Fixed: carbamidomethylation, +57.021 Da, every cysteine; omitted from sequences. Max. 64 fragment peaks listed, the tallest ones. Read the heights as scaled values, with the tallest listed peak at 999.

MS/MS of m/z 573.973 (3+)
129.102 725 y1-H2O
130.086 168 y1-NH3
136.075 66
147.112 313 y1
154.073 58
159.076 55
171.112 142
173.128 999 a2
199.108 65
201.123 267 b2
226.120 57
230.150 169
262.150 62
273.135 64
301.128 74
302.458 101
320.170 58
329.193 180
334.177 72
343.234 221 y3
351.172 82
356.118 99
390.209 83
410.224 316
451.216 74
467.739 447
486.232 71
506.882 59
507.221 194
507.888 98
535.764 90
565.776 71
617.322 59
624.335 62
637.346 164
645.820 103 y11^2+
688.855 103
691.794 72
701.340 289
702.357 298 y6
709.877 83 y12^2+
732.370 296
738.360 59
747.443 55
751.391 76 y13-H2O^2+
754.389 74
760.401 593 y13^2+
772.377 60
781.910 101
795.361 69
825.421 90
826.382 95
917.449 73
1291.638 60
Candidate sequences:
1. TVTKTETEKTEEPVK [fairly confident, 90%]
Chemical formula: C73H126N18O29
Calculated mass: 1718.8938 Da
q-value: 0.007
Taxon: Nasonia vitripennis
Measured neutral mass: 1718.897 Da
Order not shown by the fragments: T1-V2, T5-K9, T10-E12, P13-V14

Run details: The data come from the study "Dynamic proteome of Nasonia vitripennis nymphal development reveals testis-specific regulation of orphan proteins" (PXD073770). Origin (species): Nasonia vitripennis. Peptides were generated by digestion with trypsin. What were the spectra measured on? Q Exactive HF.